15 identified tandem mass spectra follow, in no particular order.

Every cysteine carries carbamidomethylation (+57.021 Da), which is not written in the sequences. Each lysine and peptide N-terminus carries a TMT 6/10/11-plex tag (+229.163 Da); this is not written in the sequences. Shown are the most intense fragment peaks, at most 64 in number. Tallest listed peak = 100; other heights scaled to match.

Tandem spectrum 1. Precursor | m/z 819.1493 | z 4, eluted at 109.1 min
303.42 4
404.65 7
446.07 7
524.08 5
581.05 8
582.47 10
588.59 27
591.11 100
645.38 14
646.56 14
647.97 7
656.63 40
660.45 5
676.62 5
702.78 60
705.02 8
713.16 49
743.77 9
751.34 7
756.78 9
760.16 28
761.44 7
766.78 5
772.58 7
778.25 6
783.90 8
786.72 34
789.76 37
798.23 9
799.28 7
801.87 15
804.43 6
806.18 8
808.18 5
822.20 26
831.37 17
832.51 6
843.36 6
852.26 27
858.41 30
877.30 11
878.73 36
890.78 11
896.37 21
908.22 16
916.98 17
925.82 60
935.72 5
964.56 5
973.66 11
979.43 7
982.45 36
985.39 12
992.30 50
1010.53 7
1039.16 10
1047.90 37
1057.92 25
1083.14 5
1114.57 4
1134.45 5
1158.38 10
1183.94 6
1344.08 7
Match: EEATTFSNAMLFALNIMNSQEGGPSTQR
Estimated confidence: high, 99%
Modified residues: only the fixed ones
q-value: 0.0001
Peak annotations: 524.08 is y10++ | 581.05 is y11++ | 588.59 is y5 | 591.11 is b9++ | 645.38 is y6 | 646.56 is y12++ | 656.63 is b10++ | 660.45 is b4 | 702.78 is y13++ or y7 | 713.16 is b11++ | 760.16 is y14++ | 761.44 is b5 | 786.72 is b12++ | 822.20 is b13++ | 831.37 is y8 | 832.51 is y8 iso1 | 852.26 is y16++ | 878.73 is b14++ | 925.82 is y17++ | 935.72 is b15++ | 982.45 is y18++ | 992.30 is b16++ | 1047.90 is y19++ | 1057.92 is b17++ | 1083.14 is y20++ | 1114.57 is b18++ | 1158.38 is b19++ | 1183.94 is y22++

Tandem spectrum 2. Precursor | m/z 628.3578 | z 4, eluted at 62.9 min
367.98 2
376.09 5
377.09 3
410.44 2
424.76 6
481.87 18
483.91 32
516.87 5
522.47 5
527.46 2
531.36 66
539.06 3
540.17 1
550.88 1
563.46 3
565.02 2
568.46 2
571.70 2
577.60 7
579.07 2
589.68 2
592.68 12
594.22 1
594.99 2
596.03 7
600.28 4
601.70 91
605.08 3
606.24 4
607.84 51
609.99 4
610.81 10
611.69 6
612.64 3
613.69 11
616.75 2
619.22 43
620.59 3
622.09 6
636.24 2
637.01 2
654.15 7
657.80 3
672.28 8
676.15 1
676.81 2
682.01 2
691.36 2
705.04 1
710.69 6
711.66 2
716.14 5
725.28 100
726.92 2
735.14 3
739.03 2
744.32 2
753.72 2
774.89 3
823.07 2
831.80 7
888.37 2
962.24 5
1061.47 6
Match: FSGTILNVPDTSDNSKK
Estimated confidence: high, 99%
Modified residues: only the fixed ones
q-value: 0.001
Peak annotations: 376.09 is y1 | 481.87 is b7++ | 483.91 is y9+++ | 531.36 is b8++ | 592.68 is y12+++ | 619.22 is y7++ | 622.09 is b4 | 676.81 is y8++ | 725.28 is y9++ | 735.14 is b5 | 774.89 is y10++ | 831.80 is y11++ | 962.24 is b7 | 1061.47 is b8

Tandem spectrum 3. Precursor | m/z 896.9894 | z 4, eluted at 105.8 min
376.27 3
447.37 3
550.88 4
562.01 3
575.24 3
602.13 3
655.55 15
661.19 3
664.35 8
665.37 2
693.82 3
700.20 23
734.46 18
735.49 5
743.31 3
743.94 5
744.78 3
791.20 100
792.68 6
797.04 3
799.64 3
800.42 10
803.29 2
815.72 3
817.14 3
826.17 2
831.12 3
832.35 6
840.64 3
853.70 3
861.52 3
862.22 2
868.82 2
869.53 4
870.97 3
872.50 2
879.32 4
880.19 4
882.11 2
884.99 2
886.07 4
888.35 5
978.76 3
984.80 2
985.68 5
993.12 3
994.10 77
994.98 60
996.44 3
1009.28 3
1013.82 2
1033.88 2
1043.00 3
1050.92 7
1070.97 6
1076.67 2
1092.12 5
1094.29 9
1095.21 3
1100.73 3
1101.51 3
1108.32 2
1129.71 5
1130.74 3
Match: VAPLATTEDSLASIPFIDEPTSPSIDLQAK
Estimated confidence: fairly high, 90%
Modified residues: only the fixed ones
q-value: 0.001
Peak annotations: 376.27 is y1 | 447.37 is y2 | 575.24 is y3 | 655.55 is b11-H2O++ | 700.20 is b12++ | 800.42 is b14++ or b21+++ | 994.10 is y16++ | 1094.29 is y18++

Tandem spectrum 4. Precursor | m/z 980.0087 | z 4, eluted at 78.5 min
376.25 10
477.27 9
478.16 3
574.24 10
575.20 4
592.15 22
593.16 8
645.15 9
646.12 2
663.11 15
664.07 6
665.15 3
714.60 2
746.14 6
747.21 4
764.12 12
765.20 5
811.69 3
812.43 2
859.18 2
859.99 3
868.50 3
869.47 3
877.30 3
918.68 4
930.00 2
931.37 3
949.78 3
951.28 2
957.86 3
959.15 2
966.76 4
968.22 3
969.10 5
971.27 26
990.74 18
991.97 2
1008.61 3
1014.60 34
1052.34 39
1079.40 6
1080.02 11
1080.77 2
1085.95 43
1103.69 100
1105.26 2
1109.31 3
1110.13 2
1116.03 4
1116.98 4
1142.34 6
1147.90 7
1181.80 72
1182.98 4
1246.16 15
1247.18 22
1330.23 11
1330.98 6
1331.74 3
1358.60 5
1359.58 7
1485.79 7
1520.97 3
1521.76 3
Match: QYPANQGQDVEYLVTGTHPYPAGPGVALTADTK
Estimated confidence: fairly high, 90%
Modified residues: only the fixed ones
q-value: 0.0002
Peak annotations: 376.25 is y1 | 477.27 is y2 | 478.16 is y2 iso1 | 574.24 is y3-H2O | 592.15 is y3 | 593.16 is y3 iso1 | 645.15 is y4-H2O | 646.12 is y4-H2O iso1 | 663.11 is y4 | 664.07 is y4 iso1 | 764.12 is y5 | 765.20 is y5 iso1 | 877.30 is y6 | 931.37 is b6 | 971.27 is b7-NH3 or y26-H2O+++ | 1116.03 is b18++ | 1246.16 is b20++ | 1330.23 is b22++ | 1358.60 is b23++

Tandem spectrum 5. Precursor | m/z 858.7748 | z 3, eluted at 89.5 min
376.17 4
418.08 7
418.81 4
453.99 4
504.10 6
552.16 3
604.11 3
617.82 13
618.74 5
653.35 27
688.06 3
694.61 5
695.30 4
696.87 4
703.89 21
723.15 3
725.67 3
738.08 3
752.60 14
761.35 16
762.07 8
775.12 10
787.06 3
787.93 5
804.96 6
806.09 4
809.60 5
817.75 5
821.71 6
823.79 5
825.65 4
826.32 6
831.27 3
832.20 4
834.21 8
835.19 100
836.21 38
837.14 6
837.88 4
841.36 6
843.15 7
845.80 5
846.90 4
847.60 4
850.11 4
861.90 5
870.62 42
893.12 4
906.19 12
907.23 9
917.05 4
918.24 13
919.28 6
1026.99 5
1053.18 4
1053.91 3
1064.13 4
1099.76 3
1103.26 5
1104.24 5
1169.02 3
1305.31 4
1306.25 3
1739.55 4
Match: AAACTTLGQMATDFAPSFQK
Estimated confidence: high, 99%
Modified residues: only the fixed ones
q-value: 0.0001
Peak annotations: 376.17 is y1 | 418.08 is y5++ | 504.10 is y2 | 617.82 is b10++ | 653.35 is b11++ | 694.61 is b12-H2O++ | 703.89 is b12++ or b5 | 738.08 is y4 | 752.60 is b13-H2O++ or b13-NH3++ | 761.35 is b13++ | 787.06 is b6-H2O | 804.96 is b6 | 825.65 is b14-H2O++ | 835.19 is y5 | 836.21 is y5 iso1 | 870.62 is b15++ | 906.19 is y6 | 907.23 is y6 iso1 | 918.24 is b7 | 919.28 is b7 iso1 | 1053.18 is y7 | 1099.76 is b19++ | 1103.26 is b9 | 1305.31 is b11 | 1306.25 is b11 iso1 | 1739.55 is b15

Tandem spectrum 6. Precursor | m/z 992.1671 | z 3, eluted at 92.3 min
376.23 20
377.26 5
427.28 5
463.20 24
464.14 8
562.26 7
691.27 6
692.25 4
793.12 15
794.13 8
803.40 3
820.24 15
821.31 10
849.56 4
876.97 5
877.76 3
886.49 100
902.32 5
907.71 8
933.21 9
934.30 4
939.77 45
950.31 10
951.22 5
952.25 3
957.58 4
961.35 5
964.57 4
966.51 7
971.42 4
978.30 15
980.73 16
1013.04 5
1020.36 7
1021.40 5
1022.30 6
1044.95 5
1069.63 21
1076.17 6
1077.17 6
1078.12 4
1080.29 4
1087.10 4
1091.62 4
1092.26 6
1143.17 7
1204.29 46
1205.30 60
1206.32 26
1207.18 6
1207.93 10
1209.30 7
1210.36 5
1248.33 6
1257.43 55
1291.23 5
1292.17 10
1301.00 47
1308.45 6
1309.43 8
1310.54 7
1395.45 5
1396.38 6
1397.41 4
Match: SCGDGSPWQPPADLSGLSIEEVSK
Estimated confidence: fairly high, 90%
Modified residues: only the fixed ones
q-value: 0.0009
Peak annotations: 376.23 is y1 | 377.26 is y1 iso1 | 463.20 is y2 | 464.14 is y2 iso1 | 562.26 is y3 | 691.27 is y4 | 692.25 is y4 iso1 | 793.12 is b6 | 794.13 is b6 iso1 | 820.24 is y5 | 821.31 is y5 iso1 | 933.21 is y6 | 934.30 is y6 iso1 | 950.31 is y16++ | 978.30 is b17++ | 1020.36 is y7 | 1076.17 is b8 | 1091.62 is y18++ | 1204.29 is b9

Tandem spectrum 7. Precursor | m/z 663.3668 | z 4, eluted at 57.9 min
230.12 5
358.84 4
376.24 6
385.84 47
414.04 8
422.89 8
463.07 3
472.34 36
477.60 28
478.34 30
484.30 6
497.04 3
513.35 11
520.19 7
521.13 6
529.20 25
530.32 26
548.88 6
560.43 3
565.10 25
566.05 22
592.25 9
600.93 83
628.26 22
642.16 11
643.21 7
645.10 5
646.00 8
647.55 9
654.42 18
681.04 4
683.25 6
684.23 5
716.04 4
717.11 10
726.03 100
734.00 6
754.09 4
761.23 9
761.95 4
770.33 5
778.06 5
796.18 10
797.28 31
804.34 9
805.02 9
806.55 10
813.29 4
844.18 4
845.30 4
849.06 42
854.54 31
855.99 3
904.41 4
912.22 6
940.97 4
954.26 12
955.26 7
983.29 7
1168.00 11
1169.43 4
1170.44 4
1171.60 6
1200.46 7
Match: DAAGTAQVDAAPVASAAPSPPVTK
Estimated confidence: high, 99%
Modified residues: only the fixed ones
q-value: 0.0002
Peak annotations: 376.24 is y1 | 385.84 is y5++ | 472.34 is b8++ | 477.60 is y2 or y7++ | 513.35 is y8++ | 548.88 is y9++ | 592.25 is y10++ | 600.93 is b11++ | 628.26 is y11++ or b5-NH3 | 717.11 is y13-H2O++ | 726.03 is y13++ | 761.23 is y14++ | 778.06 is b15++ | 797.28 is y15++ | 804.34 is b16-H2O++ | 849.06 is b17++ | 854.54 is y16++ | 940.97 is b19++ | 1200.46 is b11

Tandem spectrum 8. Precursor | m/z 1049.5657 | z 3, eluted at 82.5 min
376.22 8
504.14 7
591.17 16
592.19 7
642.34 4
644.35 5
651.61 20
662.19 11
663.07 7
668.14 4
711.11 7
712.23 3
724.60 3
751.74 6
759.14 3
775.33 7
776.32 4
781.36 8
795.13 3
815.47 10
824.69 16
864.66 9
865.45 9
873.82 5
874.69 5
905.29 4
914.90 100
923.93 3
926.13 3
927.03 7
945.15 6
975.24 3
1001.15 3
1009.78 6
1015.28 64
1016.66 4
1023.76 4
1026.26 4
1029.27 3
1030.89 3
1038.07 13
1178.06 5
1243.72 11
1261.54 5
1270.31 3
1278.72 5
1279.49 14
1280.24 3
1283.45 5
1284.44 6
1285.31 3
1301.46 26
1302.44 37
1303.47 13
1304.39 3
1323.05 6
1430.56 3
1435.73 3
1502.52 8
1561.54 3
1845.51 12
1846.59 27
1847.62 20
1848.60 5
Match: EQVDLETSAVQSETVPASASLLASQK
Estimated confidence: fairly high, 90%
Modified residues: only the fixed ones
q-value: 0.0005
Peak annotations: 376.22 is y1 | 504.14 is y2 | 591.17 is y3 | 592.19 is y3 iso1 | 644.35 is y4-H2O | 651.61 is y11++ or b10++ | 662.19 is y4 | 775.33 is y5 | 776.32 is y5 iso1 | 864.66 is b14-H2O++ | 873.82 is b14++ | 975.24 is y7 | 1026.26 is b7-H2O | 1278.72 is b23++ | 1301.46 is b10 or y11

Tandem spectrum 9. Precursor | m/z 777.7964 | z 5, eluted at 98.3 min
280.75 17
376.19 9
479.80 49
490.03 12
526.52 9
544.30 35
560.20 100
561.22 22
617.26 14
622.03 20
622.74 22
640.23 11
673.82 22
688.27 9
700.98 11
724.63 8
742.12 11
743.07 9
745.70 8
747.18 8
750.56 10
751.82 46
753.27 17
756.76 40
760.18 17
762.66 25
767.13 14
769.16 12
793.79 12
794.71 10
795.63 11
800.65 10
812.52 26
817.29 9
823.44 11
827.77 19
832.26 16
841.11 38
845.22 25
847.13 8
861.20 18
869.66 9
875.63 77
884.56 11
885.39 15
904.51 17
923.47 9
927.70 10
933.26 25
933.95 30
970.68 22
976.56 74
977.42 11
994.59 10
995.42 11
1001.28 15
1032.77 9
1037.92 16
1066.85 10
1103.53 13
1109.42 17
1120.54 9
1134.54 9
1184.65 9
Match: EMPGSNIESSPEVEERPAVLSALDQSQSQPSK
Estimated confidence: fairly high, 90%
Modified residues: only the fixed ones
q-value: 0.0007
Peak annotations: 280.75 is y3++ | 376.19 is y1 | 479.80 is b7++ | 544.30 is b8++ | 560.20 is y3 | 561.22 is y3 iso1 | 688.27 is y4 | 845.22 is b6 | 875.63 is y22+++ | 976.56 is y25+++ | 1001.28 is b16++ | 1134.54 is b19++

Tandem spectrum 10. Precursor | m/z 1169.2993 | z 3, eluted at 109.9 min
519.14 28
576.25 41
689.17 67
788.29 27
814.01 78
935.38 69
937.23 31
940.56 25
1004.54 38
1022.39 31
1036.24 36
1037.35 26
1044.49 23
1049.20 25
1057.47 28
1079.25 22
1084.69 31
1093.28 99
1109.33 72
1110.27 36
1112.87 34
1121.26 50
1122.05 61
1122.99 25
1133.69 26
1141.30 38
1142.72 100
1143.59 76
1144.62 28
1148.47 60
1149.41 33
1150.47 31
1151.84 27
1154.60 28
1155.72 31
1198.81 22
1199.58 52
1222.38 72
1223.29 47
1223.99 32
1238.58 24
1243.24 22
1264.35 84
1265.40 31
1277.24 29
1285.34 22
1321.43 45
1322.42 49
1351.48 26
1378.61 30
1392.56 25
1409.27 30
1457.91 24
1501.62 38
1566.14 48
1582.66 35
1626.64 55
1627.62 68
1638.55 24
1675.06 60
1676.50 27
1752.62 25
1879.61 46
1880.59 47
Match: ISSCMEVLDLFLNQPHAVLSSFVLAEK
Estimated confidence: high, 99%
Modified residues: only the fixed ones
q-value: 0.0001
Peak annotations: 576.25 is y3 | 689.17 is y4 | 788.29 is y5 | 814.01 is y13++ | 935.38 is y6 | 937.23 is b6 | 940.56 is b14++ | 1022.39 is y7 | 1036.24 is b7 | 1037.35 is b7 iso1 | 1057.47 is b16++ | 1093.28 is b17++ | 1109.33 is y8 | 1110.27 is y8 iso1 | 1122.05 is y18++ | 1133.69 is b18-H2O++ or b18-NH3++ | 1142.72 is b18++ | 1198.81 is b19++ | 1222.38 is y9 | 1223.29 is y9 iso1 | 1264.35 is b9 | 1265.40 is b9 iso1 | 1285.34 is y21++ | 1321.43 is y10 | 1392.56 is y11 | 1409.27 is b23++ | 1501.62 is b25++ | 1566.14 is b26++ | 1582.66 is y26++ | 1626.64 is y13 | 1627.62 is y13 iso1 | 1879.61 is b14 | 1880.59 is b14 iso1

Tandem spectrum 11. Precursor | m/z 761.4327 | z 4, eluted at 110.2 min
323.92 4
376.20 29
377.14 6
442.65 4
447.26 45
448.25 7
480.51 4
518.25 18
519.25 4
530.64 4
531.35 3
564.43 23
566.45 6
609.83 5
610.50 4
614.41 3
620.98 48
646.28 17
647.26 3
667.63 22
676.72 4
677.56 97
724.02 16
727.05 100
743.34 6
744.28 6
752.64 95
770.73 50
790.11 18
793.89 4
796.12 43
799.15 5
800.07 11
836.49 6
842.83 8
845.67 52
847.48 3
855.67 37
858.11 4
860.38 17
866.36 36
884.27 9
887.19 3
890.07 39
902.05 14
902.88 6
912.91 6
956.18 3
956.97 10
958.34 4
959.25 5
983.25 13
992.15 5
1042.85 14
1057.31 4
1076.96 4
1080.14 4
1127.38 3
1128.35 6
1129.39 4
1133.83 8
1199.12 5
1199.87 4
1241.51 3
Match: AEVQNLGGELIVSGLDSATSLIQAAK
Estimated confidence: high, 99%
Modified residues: only the fixed ones
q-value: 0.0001
Peak annotations: 376.20 is y1 | 377.14 is y1 iso1 | 447.26 is y2 | 448.25 is y2 iso1 | 518.25 is y3 | 519.25 is y3 iso1 | 564.43 is b9++ | 609.83 is y10++ | 620.98 is b10++ | 646.28 is y4 | 647.26 is y4 iso1 | 667.63 is y11++ | 724.02 is y12++ | 727.05 is b12++ | 752.64 is y13++ | 770.73 is b13++ | 790.11 is b14-H2O++ | 796.12 is y14++ | 845.67 is y15++ | 855.67 is b15++ | 866.36 is b6-H2O | 902.05 is y16++ | 912.91 is b16++ | 956.97 is b17++ | 1076.96 is b20-H2O++ | 1080.14 is y20++ | 1199.12 is b22++

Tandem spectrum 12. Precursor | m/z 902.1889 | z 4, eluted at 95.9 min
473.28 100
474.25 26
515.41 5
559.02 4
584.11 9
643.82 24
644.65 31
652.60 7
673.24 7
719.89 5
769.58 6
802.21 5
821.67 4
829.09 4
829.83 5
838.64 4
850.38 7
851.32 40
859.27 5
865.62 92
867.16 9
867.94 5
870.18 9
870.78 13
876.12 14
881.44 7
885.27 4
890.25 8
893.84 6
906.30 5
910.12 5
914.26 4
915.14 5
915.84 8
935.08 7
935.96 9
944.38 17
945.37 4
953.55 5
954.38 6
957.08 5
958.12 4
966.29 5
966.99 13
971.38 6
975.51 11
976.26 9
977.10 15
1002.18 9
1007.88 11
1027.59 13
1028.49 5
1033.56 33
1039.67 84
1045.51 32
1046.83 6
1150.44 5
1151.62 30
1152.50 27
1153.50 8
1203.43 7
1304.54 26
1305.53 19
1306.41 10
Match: AISNDALDSSTPGSEGSSPDAQEDVTGDSLPK
Estimated confidence: fairly high, 90%
Modified residues: only the fixed ones
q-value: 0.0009
Peak annotations: 473.28 is y2 | 474.25 is y2 iso1 | 673.24 is y4 | 851.32 is y14++ | 944.38 is b18-H2O++ | 953.55 is b18++ | 1002.18 is b19++ | 1027.59 is y8-H2O | 1045.51 is y8 | 1151.62 is y21++ | 1203.43 is b10 | 1304.54 is b11 | 1305.53 is b11 iso1

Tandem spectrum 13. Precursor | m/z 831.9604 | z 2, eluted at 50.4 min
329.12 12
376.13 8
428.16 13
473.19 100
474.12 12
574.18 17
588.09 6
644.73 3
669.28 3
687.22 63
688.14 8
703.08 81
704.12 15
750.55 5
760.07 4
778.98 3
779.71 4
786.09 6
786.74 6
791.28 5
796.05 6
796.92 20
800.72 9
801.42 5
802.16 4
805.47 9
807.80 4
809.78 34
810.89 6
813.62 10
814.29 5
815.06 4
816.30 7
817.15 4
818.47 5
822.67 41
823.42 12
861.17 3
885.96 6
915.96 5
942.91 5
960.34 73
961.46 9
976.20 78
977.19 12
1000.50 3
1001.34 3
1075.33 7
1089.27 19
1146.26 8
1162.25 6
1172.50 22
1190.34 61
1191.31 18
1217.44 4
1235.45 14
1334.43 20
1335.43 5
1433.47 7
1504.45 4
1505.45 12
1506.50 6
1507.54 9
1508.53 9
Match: VVCDGTDLTPK
Estimated confidence: high, 99%
Modified residues: only the fixed ones
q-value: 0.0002
Peak annotations: 329.12 is b1 | 376.13 is y1 | 428.16 is b2 | 473.19 is y2 | 474.12 is y2 iso1 | 574.18 is y3 | 588.09 is b3 | 669.28 is y4-H2O | 687.22 is y4 | 688.14 is y4 iso1 | 703.08 is b4 | 704.12 is b4 iso1 | 760.07 is b5 | 802.16 is y5 | 822.67 is precursor-H2O++ | 861.17 is b6 | 960.34 is y7 | 961.46 is y7 iso1 | 976.20 is b7 | 977.19 is b7 iso1 | 1075.33 is y8 | 1089.27 is b8 | 1172.50 is b9-H2O | 1190.34 is b9 | 1191.31 is b9 iso1 | 1217.44 is y9-H2O | 1235.45 is y9 | 1334.43 is y10 | 1335.43 is y10 iso1

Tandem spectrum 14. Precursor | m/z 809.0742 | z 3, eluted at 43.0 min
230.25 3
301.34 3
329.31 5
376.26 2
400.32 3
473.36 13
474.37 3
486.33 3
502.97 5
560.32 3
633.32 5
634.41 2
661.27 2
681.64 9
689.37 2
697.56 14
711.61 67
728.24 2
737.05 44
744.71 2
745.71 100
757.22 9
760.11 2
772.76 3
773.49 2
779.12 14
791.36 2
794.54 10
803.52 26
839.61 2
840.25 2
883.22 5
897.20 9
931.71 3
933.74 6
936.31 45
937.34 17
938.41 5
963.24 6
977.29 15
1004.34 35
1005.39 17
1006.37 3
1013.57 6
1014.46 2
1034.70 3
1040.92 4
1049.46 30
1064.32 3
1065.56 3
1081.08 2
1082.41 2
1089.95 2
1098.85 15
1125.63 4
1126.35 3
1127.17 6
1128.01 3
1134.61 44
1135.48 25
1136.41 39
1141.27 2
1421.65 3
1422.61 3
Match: VACTCDQKPCNCPK
Estimated confidence: high, 99%
Modified residues: only the fixed ones
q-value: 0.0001
Peak annotations: 329.31 is b1 | 376.26 is y1 | 400.32 is b2 | 473.36 is y2 | 474.37 is y2 iso1 | 502.97 is y6++ | 560.32 is b3 | 633.32 is y3 | 634.41 is y3 iso1 | 661.27 is b4 | 681.64 is y7++ | 711.61 is b8++ | 745.71 is y8++ | 760.11 is b9++ | 897.20 is b11++ | 936.31 is b6 | 937.34 is b6 iso1 | 977.29 is b12++ | 1004.34 is y6 | 1005.39 is y6 iso1 | 1013.57 is y12++ | 1049.46 is y13++ | 1064.32 is b7 | 1421.65 is b8 | 1422.61 is b8 iso1

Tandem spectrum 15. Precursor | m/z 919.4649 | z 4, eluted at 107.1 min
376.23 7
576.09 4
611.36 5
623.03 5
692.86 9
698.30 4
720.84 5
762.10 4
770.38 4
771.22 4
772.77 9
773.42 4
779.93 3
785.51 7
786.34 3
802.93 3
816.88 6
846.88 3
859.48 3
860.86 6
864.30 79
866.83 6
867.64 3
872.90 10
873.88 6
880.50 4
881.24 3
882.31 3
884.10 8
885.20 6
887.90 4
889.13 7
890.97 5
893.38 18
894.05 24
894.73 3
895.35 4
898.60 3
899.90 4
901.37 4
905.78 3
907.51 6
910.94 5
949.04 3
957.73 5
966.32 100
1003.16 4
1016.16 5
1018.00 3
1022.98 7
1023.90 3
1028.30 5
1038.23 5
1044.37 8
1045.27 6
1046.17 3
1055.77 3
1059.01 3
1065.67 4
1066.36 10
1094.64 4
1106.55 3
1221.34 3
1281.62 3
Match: SLFPVVDYAYCSIPTYPSGQIGFM[Oxidation]LCSK
Estimated confidence: fairly high, 90%
Modified residues: oxidation on M24
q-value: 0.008
Peak annotations: 376.23 is y1 | 692.86 is b10++ | 772.77 is b11++ | 773.42 is b5 | 872.90 is b13++ | 966.32 is y15++ | 1066.36 is y17++

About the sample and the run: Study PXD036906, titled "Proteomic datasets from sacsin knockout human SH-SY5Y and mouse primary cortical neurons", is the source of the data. The material is from Mus musculus. Proteolytic enzyme: trypsin. Fragment ions were generated by CID. Fragment tolerance: 0.5 m/z.